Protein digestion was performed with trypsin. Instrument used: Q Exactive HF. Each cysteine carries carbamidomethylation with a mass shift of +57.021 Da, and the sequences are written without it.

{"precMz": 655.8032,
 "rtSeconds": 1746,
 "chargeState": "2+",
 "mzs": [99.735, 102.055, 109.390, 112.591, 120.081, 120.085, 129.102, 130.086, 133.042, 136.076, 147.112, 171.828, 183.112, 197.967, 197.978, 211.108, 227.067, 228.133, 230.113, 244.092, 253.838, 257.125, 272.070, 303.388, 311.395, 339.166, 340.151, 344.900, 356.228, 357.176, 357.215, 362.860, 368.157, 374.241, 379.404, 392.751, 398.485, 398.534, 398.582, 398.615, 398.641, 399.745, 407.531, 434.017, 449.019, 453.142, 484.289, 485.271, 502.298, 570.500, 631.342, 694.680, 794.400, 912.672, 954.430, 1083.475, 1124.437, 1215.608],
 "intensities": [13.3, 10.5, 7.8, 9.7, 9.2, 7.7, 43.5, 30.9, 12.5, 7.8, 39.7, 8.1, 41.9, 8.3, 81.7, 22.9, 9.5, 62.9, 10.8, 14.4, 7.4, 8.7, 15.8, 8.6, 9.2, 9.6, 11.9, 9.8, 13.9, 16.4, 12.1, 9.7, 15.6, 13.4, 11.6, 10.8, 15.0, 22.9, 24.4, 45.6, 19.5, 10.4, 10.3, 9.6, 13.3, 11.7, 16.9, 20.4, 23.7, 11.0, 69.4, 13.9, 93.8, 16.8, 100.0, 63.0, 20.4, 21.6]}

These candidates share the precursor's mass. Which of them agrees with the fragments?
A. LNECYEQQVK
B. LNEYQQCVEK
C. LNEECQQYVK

Answer: A

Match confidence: 99%
Peak identities: 102.055 = imm E, 129.102 = y1-H2O, 130.086 = y1-NH3, 133.042 = imm C(cam), 136.076 = imm Y, 147.112 = y1, 211.108 = b2-NH3, 228.133 = b2, 244.092 = internal-NE, 257.125 = internal-QQ, 339.166 = b3-H2O, 340.151 = b3-NH3, 356.228 = y3-H2O, 357.176 = b3, 357.215 = y3-NH3, 374.241 = y3, 453.142 = internal-ECY, 484.289 = y4-H2O, 485.271 = y4-NH3, 502.298 = y4, 631.342 = y5, 794.400 = y6, 954.430 = y7, 1083.475 = y8